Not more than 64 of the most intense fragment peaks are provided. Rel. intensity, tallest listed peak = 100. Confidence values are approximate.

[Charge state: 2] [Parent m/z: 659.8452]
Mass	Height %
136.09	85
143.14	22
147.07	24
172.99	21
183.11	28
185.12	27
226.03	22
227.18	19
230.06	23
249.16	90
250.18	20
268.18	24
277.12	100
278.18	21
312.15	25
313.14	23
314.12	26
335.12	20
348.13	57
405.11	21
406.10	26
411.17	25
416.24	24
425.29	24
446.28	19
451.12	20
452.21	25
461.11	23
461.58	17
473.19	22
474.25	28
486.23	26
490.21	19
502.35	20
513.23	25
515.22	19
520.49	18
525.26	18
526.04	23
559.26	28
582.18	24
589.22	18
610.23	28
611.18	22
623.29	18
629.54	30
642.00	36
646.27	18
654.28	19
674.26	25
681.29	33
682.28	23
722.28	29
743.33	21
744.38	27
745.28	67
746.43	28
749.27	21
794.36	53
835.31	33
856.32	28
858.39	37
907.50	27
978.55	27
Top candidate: YLALIAHNEM[+15.9949]K
Assignment confidence: 99%
Alternatives: none found
Mods: oxidation on M10
Monoisotopic mass: 1317.6751 Da
Precursor mass error: +0.6 ppm
Neutral mass: 1317.676 Da
Order taken from the database: Y1-L2, H7-M10
What each peak is:
| m/z | ion |
|---|---|
| 147.07 | y1 +K |
| 674.26 | y5 |
| 745.28 | y6 +A |
| 858.39 | y7 +I |
| 486.23 | y8²⁺ +L |
| 277.12 | b2 +YL |
| 348.13 | b3 +A |
| 461.11 | b4 +L |
| 405.11 | y3-H2O |
| 406.10 | y3-NH3 |
| 249.16 | a2 |
| 746.43 | y6 isotope |

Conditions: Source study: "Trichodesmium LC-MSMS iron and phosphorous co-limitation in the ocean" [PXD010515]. Sample species: Trichodesmium erythraeum IMS101. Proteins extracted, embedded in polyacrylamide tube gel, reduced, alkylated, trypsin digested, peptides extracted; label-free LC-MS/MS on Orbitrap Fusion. Proteins were cut into peptides with trypsin. Which instrument? Orbitrap Fusion. Fragment masses are of low resolution, good to about 0.5 m/z.